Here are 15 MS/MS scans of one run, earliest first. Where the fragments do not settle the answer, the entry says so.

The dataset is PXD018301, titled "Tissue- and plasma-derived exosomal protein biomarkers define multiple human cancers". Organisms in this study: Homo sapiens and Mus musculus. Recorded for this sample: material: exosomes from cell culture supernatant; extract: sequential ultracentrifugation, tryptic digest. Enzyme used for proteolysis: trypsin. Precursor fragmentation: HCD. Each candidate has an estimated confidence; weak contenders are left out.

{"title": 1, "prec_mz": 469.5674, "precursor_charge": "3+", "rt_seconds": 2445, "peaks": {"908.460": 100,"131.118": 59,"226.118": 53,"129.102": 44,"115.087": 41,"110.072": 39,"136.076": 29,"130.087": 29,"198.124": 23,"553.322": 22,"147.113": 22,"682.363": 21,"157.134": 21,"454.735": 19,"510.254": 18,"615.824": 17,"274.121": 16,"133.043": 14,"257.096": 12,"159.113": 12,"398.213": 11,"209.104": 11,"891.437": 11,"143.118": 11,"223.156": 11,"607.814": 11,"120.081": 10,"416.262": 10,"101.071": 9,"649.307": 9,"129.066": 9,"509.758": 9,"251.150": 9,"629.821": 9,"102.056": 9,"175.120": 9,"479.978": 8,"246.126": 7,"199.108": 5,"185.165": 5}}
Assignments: [(908.460, "y7"), (110.072, "Imm-H"), (553.322, "y4"), (682.363, "y5"), (454.735, "y7^2+"), (510.254, "y8-17^2+"), (274.121, "b2"), (133.043, "Imm-C(cam)"), (891.437, "y7-17"), (416.262, "y3"), (101.071, "Imm-Q"), (649.307, "int. PEEHR"), (129.066, "y1-18"), (509.758, "y8-18^2+"), (102.056, "Imm-E"), (246.126, "a2")]
Putative peptide: IC(+57.02)PQPEEHRIQ, 99%

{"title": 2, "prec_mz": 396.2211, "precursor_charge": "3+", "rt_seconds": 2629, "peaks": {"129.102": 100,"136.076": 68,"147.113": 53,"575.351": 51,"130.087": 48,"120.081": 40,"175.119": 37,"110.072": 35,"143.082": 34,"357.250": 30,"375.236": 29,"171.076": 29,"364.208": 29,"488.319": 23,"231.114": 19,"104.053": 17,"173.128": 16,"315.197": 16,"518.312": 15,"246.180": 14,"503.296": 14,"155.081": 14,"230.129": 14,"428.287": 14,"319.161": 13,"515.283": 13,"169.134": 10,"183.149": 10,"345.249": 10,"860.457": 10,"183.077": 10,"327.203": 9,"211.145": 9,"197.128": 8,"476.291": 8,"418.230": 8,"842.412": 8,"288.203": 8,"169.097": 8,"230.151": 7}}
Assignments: [(129.102, "y1-18"), (147.113, "y1"), (130.087, "y1-17"), (104.053, "Imm-M"), (173.128, "y3^2+"), (246.180, "y2"), (345.249, "y3"), (860.457, "y8"), (327.203, "b3"), (476.291, "y4"), (842.412, "b8")]
Putative peptide: PTKPDATMVVK, 99%

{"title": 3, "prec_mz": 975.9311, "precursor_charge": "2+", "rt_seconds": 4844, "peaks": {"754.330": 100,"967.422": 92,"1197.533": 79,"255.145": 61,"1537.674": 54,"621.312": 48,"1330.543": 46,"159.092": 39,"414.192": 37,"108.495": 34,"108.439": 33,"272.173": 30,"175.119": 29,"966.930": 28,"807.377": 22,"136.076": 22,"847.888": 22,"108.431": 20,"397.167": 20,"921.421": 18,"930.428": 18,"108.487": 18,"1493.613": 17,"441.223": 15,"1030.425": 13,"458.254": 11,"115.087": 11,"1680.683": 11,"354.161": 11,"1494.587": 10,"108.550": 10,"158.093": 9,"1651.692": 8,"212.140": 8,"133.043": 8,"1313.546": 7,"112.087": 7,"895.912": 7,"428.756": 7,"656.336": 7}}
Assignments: no ion series assigned
Putative peptide: unknown

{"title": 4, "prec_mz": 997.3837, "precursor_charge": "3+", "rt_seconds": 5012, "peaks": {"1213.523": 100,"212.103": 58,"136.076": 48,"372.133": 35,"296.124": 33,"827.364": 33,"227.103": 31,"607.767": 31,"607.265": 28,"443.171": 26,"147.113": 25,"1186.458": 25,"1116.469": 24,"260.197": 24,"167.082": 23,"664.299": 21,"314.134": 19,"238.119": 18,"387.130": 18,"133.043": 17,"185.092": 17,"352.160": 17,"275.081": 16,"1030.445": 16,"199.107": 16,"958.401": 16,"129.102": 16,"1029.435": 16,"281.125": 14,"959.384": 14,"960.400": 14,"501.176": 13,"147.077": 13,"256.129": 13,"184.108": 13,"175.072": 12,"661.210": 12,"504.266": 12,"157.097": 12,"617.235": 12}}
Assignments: [(136.076, "Imm-Y"), (1186.458, "y18^2+"), (133.043, "Imm-C(cam)")]
Putative peptide: EDEELSC(+57.02)DHYC(+57.02)HNYIGGYYC(+57.02)SC(+57.02)R isolated at M+3, 55%

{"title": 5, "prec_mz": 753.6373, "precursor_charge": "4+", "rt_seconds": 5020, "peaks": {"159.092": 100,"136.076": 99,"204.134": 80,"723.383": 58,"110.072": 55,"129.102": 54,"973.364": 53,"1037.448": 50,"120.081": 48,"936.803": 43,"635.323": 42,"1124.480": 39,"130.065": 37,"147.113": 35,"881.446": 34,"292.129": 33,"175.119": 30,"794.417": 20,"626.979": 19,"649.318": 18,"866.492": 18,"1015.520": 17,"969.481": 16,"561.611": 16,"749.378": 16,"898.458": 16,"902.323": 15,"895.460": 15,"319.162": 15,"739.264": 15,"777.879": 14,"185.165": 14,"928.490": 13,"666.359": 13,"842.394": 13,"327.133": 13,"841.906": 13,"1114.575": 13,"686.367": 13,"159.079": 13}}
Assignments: [(159.092, "Imm-W"), (110.072, "Imm-H"), (175.119, "y1"), (649.318, "b11^2+"), (561.611, "b14^3+"), (898.458, "b15^2+"), (777.879, "b13^2+"), (841.906, "b14^2+")]
Putative peptide: DGRPEIQLHNHWAQLTVGAGPRLDDGR isolated at M+3, 50%

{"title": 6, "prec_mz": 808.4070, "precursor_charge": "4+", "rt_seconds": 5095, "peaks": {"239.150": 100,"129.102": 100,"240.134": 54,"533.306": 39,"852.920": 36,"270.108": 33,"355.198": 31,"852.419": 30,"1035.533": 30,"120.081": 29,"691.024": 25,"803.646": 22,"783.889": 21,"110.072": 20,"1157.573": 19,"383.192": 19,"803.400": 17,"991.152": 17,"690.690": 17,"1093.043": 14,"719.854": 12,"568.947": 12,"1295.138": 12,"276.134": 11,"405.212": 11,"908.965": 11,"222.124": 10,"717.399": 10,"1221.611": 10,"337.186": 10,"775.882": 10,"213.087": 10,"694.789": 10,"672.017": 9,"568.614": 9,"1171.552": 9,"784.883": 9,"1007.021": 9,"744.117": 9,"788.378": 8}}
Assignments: [(239.150, "b2-18"), (129.102, "y1-18"), (240.134, "b2-17"), (533.306, "y4"), (852.920, "y14^2+ 13C"), (270.108, "int. PDG"), (852.419, "y14^2+"), (1035.533, "y18^2+"), (120.081, "b2-18^2+"), (691.024, "y18^3+ 13C"), (803.646, "precursor-17^4+ 13C"), (783.889, "y13^2+"), (110.072, "Imm-H"), (1157.573, "y20^2+"), (383.192, "int. PDGI"), (803.400, "precursor-17^4+"), (991.152, "y26^3+"), (690.690, "y18^3+"), (1093.043, "y19^2+"), (719.854, "y12^2+"), (568.947, "y14^3+ 13C"), (1295.138, "y22^2+"), (276.134, "int. FQ"), (908.965, "y15^2+"), (1221.611, "y21^2+"), (337.186, "b3-17"), (213.087, "int. PD"), (568.614, "y14^3+"), (1007.021, "y17^2+")]
Putative peptide: QKPDGIFQEDGPVIHQEMIGGFRDTREK isolated at M+3, 90%

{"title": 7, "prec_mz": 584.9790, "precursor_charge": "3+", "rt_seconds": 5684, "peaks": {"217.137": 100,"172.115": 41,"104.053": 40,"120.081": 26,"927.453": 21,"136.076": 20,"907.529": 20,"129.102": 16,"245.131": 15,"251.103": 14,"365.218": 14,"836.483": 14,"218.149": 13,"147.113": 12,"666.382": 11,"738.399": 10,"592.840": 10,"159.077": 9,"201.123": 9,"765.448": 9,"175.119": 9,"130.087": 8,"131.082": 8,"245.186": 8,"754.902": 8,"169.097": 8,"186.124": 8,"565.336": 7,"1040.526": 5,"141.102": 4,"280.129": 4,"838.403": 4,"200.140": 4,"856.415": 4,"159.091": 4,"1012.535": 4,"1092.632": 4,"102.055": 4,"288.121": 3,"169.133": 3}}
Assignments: [(217.137, "a2"), (104.053, "Imm-M"), (120.081, "Imm-F"), (907.529, "y9"), (129.102, "y1-18"), (245.131, "b2"), (365.218, "y3"), (836.483, "y8"), (218.149, "y2"), (147.113, "y1"), (666.382, "y6"), (159.077, "int. SA"), (201.123, "y2-17"), (765.448, "y7"), (130.087, "y1-17"), (131.082, "int. SA-28"), (754.902, "y14^2+"), (565.336, "y5"), (200.140, "y2-18"), (1092.632, "y10"), (102.055, "Imm-E"), (288.121, "int. SAE")]
Putative peptide: MLSAEEK(+57.02)AAVTSLFAK, 55%; alternatively MLSAEE(+57.02)KAAVTSLFAK, 10%; alternatively MLSAE(+57.02)EKAAVTSLFAK, 10%
Positional isomers that this scan does not fully resolve.

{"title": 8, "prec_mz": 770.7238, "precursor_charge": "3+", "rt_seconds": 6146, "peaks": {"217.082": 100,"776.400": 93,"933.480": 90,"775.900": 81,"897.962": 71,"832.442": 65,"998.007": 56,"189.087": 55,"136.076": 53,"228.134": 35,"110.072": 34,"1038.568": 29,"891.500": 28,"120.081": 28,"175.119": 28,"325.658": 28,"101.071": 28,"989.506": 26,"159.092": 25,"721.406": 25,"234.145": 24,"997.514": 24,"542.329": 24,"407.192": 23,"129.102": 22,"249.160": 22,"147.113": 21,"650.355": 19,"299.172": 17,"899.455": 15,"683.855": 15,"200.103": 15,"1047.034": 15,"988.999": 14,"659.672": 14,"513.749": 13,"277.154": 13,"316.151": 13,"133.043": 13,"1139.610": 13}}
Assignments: [(136.076, "Imm-Y"), (110.072, "Imm-H"), (120.081, "Imm-F"), (325.658, "b5^2+"), (101.071, "Imm-Q"), (407.192, "b6^2+"), (129.102, "y1-18"), (147.113, "y1"), (513.749, "b8^2+")]
Putative peptide: RNHNQYVNPSGVATFFESIK isolated at M+2, 50%

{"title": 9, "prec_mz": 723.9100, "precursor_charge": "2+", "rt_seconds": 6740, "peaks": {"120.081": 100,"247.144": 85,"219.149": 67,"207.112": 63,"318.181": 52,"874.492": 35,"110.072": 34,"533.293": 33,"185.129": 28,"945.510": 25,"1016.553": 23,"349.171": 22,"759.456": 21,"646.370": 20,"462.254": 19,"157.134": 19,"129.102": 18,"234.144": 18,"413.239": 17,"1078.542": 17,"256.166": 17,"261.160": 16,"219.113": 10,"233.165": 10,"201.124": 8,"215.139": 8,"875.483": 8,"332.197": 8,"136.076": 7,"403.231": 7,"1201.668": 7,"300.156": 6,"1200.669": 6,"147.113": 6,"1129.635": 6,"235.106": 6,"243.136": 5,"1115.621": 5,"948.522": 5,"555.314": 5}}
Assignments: [(120.081, "Imm-F"), (247.144, "b2"), (219.149, "a2"), (318.181, "b3"), (874.492, "y8"), (533.293, "y5"), (185.129, "int. AL"), (945.510, "y9"), (1016.553, "y10"), (349.171, "y3"), (759.456, "y7"), (646.370, "y6"), (462.254, "y4"), (157.134, "int. AL-28"), (129.102, "y1-18"), (234.144, "y2"), (413.239, "int. AN(+0.98)LI"), (256.166, "int. ALA"), (219.113, "int. FA"), (332.197, "int. FAL"), (403.231, "int. FALA"), (1201.668, "y12 13C"), (300.156, "int. AN(+0.98)L"), (1200.669, "y12"), (147.113, "y1"), (1129.635, "y11")]
Putative peptide: VFALAAN(+0.98)LIAIDSK, 99%

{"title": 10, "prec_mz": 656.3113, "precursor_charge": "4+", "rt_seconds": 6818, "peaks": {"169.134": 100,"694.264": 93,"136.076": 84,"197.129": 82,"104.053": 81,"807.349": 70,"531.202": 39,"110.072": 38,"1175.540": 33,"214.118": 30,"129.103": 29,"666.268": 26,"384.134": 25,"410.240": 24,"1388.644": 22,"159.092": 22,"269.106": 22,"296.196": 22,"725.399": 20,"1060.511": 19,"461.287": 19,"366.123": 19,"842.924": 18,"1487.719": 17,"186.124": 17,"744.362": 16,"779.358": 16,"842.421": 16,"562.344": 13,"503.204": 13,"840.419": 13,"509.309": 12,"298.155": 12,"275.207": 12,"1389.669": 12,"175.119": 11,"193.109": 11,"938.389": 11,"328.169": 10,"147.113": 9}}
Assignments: [(136.076, "Imm-Y"), (104.053, "Imm-M"), (110.072, "Imm-H"), (1175.540, "y9"), (129.103, "y1-18"), (1388.644, "y11"), (159.092, "Imm-W"), (725.399, "y5"), (1060.511, "y8"), (461.287, "y3"), (840.419, "y6"), (275.207, "y2"), (328.169, "int. MPV"), (147.113, "y1")]
Putative peptide: HVDFYIMPVMNVDGYDYTWKK isolated at M+1, 85%

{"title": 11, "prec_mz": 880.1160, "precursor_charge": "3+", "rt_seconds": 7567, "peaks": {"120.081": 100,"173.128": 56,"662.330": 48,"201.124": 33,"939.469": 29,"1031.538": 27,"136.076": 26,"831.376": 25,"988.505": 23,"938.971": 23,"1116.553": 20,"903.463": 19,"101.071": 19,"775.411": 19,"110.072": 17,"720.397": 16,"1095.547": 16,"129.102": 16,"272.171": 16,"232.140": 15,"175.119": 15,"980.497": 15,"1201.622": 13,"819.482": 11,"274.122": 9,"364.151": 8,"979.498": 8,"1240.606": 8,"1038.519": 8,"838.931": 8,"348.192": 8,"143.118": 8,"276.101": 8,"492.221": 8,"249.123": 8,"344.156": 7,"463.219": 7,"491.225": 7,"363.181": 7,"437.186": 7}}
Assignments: [(120.081, "Imm-F"), (173.128, "a2"), (201.124, "b2"), (939.469, "y15^2+ 13C"), (988.505, "y16^2+"), (938.971, "y15^2+"), (1116.553, "y9"), (903.463, "y14^2+"), (110.072, "Imm-H"), (720.397, "y6"), (1095.547, "y18^2+"), (272.171, "y2"), (175.119, "y1"), (819.482, "y7"), (364.151, "int. FTD"), (979.498, "y8"), (838.931, "y13^2+"), (348.192, "b3"), (249.123, "int. FT"), (463.219, "int. FTDV")]
Putative peptide: SLFTDVVAEK(+57.02)DLFHC(+57.02)VSFTLPR, 40%; alternatively SLFTDVVAEKD(+57.02)LFHC(+57.02)VSFTLPR, 30%
Positional isomers that this scan does not fully resolve.

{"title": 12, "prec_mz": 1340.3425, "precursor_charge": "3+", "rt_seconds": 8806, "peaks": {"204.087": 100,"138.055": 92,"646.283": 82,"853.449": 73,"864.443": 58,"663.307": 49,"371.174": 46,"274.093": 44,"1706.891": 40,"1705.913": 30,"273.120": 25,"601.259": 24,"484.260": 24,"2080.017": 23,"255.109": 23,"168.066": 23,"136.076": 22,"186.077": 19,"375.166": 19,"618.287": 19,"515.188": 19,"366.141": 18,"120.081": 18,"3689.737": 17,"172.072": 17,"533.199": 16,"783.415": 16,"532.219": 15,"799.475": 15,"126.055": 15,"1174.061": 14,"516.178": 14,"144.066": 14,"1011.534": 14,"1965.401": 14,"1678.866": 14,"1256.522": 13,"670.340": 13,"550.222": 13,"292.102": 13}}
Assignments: [(646.283, "b6-17"), (853.449, "y15^2+"), (864.443, "y8"), (663.307, "b6"), (371.174, "int. PIC(+57.02)"), (1705.913, "y15"), (273.120, "b3"), (484.260, "int. IPIC(+57.02)"), (255.109, "b3-18"), (136.076, "Imm-Y"), (375.166, "int. PYN"), (120.081, "Imm-F"), (172.072, "b2"), (533.199, "b5-17"), (783.415, "int. PIC(+57.02)LWL"), (532.219, "b5-18"), (670.340, "int. PIC(+57.02)LW"), (550.222, "b5")]
Putative peptide: GNTYNIPIC(+57.02)LWLLDTYPYNPPIC(+57.02)FVKPTSSMTIK isolated at M+2, 55%

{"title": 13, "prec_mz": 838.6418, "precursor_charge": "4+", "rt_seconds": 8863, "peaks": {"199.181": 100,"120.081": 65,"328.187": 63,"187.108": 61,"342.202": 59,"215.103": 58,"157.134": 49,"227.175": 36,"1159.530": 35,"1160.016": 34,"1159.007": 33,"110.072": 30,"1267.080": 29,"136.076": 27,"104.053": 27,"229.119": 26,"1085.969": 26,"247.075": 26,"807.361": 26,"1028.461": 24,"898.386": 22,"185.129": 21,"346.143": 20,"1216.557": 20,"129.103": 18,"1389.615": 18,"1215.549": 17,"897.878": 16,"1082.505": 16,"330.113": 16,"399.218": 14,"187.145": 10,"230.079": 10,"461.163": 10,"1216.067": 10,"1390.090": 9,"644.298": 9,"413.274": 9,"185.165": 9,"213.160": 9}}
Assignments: [(199.181, "a2"), (120.081, "Imm-F"), (328.187, "int. LDV"), (342.202, "b3"), (227.175, "b2"), (1159.007, "y18^2+"), (110.072, "Imm-H"), (1267.080, "b21^2+"), (136.076, "Imm-Y"), (104.053, "Imm-M"), (898.386, "y14^2+ 13C"), (346.143, "int. DVM"), (129.103, "y1-18"), (1215.549, "y19^2+"), (897.878, "y14^2+")]
Putative peptide: ILDVMDMTIFDFLMGNMDRHHYETFEK isolated at M+3, 55%

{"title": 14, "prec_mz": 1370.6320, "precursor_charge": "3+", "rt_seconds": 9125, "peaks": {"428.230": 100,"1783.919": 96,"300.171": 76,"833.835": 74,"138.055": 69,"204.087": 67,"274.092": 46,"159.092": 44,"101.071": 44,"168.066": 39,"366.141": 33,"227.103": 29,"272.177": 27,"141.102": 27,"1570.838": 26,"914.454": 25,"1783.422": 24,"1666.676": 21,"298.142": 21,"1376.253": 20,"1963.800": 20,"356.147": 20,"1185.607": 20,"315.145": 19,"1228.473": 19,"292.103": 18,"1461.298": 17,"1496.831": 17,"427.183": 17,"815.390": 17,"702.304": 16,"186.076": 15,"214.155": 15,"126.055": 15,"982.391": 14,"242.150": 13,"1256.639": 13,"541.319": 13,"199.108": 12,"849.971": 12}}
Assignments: [(833.835, "y13^2+"), (159.092, "Imm-W"), (914.454, "b8"), (1666.676, "y13"), (1963.800, "y16"), (1185.607, "b11"), (1228.473, "y9"), (815.390, "b7"), (702.304, "b6"), (982.391, "y16^2+"), (1256.639, "b12")]
Putative peptide: HC(+57.02)GYLALVSALASGADWLFIPEAPPEDGWENFMC(+57.02)ER isolated at M+1, 60%

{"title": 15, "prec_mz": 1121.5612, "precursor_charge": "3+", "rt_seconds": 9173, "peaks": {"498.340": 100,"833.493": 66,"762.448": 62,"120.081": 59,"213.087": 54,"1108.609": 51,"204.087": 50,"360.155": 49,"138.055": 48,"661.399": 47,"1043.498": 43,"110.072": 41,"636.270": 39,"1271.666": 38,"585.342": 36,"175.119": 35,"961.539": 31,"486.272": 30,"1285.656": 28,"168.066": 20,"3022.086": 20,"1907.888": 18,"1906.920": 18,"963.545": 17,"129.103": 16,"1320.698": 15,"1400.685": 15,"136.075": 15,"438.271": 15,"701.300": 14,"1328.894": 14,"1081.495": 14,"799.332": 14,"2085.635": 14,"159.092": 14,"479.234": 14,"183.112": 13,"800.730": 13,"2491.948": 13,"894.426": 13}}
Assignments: [(498.340, "y4"), (833.493, "y7"), (762.448, "y6"), (120.081, "Imm-F"), (213.087, "int. PD"), (1108.609, "y9"), (360.155, "int. PDF"), (661.399, "y5"), (1043.498, "b10"), (1271.666, "y10"), (585.342, "b6"), (175.119, "y1"), (961.539, "y8"), (486.272, "b5"), (1285.656, "b12"), (1906.920, "y15"), (136.075, "Imm-Y"), (438.271, "int. PAAVV"), (799.332, "int. PDFFEY")]
Putative peptide: FPAAVVVEDDLEVAPDFFEYFQATYPLLR isolated at M+1, 90%